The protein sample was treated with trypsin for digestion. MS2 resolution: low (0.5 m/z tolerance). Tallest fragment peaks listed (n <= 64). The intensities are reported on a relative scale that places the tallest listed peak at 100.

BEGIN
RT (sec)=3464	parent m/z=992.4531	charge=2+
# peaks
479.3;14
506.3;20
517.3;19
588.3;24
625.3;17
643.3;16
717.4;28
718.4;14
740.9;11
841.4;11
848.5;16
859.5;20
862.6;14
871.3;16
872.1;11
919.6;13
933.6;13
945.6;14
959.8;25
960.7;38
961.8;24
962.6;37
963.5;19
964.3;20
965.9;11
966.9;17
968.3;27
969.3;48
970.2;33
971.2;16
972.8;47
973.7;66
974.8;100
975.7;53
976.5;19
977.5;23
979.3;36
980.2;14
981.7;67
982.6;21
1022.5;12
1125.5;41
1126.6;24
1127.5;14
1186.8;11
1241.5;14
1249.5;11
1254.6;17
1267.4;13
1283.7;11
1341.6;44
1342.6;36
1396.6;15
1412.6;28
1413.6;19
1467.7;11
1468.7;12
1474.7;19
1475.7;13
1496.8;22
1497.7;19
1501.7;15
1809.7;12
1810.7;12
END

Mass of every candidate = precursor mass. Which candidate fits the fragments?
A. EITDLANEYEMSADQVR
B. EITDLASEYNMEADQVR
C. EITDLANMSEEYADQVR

Answer: B
For the b and y ions, the match counts are 9 for A, 17 for B and 10 for C.

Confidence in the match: firm, 99%
Explained peaks: 517.3 (y4); 588.3 (y5); 625.3 (b6-H2O); 643.3 (b6); 717.4 (y6); 718.4 (y6 13C); 841.4 (b8-H2O); 848.5 (y7); 859.5 (b8); 962.6 (y8); 963.5 (y8 13C); 1022.5 (b9); 1125.5 (y9); 1126.6 (y9 13C); 1249.5 (b11-H2O); 1254.6 (y10); 1267.4 (b11); 1341.6 (y11); 1342.6 (y11 13C); 1396.6 (b12); 1412.6 (y12); 1413.6 (y12 13C); 1467.7 (b13); 1468.7 (b13 13C); 1809.7 (b16); 1810.7 (b16 13C)